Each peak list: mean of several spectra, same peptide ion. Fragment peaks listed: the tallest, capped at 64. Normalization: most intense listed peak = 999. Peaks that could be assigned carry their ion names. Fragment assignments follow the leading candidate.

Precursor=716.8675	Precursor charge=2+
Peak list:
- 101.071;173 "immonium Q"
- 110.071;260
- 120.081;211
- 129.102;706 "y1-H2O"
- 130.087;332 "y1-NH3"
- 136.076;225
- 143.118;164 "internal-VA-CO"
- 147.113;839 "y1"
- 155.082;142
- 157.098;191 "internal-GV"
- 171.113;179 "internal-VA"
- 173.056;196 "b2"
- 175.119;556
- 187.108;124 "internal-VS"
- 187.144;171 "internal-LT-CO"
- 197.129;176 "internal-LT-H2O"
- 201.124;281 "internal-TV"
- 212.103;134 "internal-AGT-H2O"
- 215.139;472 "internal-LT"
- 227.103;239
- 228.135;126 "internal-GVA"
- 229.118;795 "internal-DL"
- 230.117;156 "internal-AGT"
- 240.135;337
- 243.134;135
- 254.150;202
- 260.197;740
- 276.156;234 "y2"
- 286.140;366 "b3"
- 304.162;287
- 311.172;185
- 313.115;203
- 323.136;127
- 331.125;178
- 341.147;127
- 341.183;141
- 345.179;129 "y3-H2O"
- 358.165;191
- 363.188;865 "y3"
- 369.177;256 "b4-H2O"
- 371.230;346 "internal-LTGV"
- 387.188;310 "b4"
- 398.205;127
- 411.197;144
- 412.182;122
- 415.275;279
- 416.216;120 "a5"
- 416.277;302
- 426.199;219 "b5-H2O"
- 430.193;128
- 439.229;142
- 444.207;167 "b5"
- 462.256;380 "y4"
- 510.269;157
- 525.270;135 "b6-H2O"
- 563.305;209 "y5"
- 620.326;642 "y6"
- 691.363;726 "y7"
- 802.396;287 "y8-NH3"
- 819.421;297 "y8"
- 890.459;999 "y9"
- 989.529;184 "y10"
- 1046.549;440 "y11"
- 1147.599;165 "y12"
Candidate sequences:
- GDLTGVAQAGTVSEK, secure
Mods: none; Calculated mass: 1431.7205 Da; Backbone bonds with an ion: 13 of 14; Protein: Uncharacterized protein YjgR (yjgR, P39342); Position in protein: 61-75; Taxon: Escherichia coli; Residues the ladder does not order: G1-D2

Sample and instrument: The sample was obtained from Escherichia coli. MS2 fragmentation method: HCD.